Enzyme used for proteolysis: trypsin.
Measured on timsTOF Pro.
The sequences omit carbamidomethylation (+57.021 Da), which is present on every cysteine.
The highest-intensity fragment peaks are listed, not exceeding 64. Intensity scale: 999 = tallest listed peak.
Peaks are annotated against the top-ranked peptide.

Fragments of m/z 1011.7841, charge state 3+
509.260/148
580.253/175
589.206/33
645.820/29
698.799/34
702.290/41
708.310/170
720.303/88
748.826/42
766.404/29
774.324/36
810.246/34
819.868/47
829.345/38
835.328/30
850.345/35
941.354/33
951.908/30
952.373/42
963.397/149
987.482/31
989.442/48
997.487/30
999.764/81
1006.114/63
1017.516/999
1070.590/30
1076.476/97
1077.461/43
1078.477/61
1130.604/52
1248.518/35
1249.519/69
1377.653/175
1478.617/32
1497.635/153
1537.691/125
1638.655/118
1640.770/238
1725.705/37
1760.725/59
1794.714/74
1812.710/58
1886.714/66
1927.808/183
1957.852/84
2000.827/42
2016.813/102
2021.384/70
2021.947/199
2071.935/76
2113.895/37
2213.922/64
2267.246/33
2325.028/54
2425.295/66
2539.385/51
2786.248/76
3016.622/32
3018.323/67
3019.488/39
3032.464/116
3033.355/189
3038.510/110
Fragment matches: 1017.516 is y8+ | 580.253 is y4+ | 1377.653 is y11+ | 708.310 is y5+ | 963.397 is b8+ | 509.260 is y8++ | 1537.691 is y12+ | 1638.655 is b14-H2O+ | 2016.813 is b17+ | 1076.476 is b9+ | 720.303 is b6+ | 1957.852 is y16+ | 1886.714 is b16-NH3+ | 1006.114 is p-NH3+++ | 1130.604 is y9+ | 819.868 is y13++ | 702.290 is b6-H2O+ | 1725.705 is b15-H2O+ | 1248.518 is b11+ | 589.206 is b5-H2O+ | 1478.617 is b13-H2O+ | 835.328 is b7+ | 645.820 is y10++
Ranked matches:
1) M[+15.9949]TPTCLDQIGDFTCSCIPVLQSWCK	99%
PTMs: oxidation on M1
Monoisotopic mass: 3032.3210 Da
Mass error: +3.1 ppm
Bonds covered: 13 of 24
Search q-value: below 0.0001
Neutral mass: 3032.330 Da